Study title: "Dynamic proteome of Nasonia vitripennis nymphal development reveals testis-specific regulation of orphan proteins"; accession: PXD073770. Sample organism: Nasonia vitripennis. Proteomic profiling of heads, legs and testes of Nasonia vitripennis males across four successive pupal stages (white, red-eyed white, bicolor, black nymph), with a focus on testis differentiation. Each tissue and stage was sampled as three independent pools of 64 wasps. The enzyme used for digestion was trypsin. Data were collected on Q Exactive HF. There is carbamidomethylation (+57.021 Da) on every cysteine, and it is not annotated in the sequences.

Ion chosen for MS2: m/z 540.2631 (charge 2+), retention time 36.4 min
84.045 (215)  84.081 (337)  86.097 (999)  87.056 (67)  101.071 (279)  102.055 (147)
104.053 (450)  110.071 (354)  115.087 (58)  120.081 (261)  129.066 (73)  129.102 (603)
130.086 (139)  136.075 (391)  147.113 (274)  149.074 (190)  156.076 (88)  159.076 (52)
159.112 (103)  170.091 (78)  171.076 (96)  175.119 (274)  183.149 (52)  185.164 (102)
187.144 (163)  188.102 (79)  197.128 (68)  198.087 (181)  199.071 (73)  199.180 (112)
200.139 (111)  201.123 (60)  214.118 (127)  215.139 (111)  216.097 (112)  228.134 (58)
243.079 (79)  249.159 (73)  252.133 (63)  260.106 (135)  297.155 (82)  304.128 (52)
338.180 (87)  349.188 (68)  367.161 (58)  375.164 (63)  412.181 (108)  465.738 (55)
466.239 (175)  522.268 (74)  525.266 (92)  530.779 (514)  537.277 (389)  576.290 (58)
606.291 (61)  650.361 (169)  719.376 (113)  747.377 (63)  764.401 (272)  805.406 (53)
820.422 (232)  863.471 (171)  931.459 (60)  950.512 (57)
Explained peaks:
147.113 y1 +K
349.188 y3 +AM
606.291 y5 +QE
719.376 y6 +L
820.422 y7 +T
260.106 b2 +MQ
129.102 y1-H2O
130.086 y1-NH3
931.459 y8-NH3
465.738 y8-H2O^2
243.079 b2-NH3
84.045 imm(E-H2O)
84.081 imm(K-NH3)
86.097 imm(L/I)
101.071 imm(Q)
102.055 imm(E)
104.053 imm(M)
ID: MQTLQEAMK, almost certain, 99%
Monoisotopic mass: 1078.5151 Da | Error: -3.2 ppm | Order not fixed by the main ion series: M1-Q2, Q5-E6, A7-M8
Apparently also in the isolation window: QSVNLAQYR (2+), giving y1 175.119, b2 216.097, y2 338.180, y3 466.239, y4 537.277, y5 650.361, y6 764.401, y7 863.471